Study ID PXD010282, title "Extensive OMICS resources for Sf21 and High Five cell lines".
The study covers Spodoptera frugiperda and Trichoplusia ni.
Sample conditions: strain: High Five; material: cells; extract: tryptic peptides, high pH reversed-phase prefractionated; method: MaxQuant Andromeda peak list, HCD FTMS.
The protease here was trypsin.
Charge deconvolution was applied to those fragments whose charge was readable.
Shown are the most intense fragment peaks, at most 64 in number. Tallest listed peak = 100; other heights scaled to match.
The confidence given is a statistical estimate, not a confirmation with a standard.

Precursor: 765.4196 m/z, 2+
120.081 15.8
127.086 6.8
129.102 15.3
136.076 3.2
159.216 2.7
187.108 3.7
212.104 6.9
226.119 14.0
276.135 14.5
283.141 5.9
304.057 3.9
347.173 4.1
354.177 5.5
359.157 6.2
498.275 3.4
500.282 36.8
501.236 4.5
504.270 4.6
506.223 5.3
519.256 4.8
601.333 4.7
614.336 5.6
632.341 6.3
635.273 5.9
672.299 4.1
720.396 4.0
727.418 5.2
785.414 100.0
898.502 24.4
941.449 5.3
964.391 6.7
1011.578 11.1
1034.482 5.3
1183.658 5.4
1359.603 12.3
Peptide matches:
  GAFATALLPSTPQQK | near certain
Modified residues: none
Theoretical neutral mass: 1528.8249 Da
Matched intensity: 73%
Protein's organism: Trichoplusia ni
Neutral mass: 1528.825 Da
Order taken from the database: G1-F3, T5-A6, P9-S10, P12-K15
Assignments: 785.414 -> y7, 500.282 -> y4, 898.502 -> y8, 120.081 -> Imm-F, 129.102 -> y1-H2O, 276.135 -> b3, 226.119 -> int PQ, 1011.578 -> y9, 632.341 -> b7, 614.336 -> b7-H2O, 354.177 -> int PQQ, 1183.658 -> y11, 727.418 -> b8-H2O, 519.256 -> b6, 601.333 -> y5, 347.173 -> b4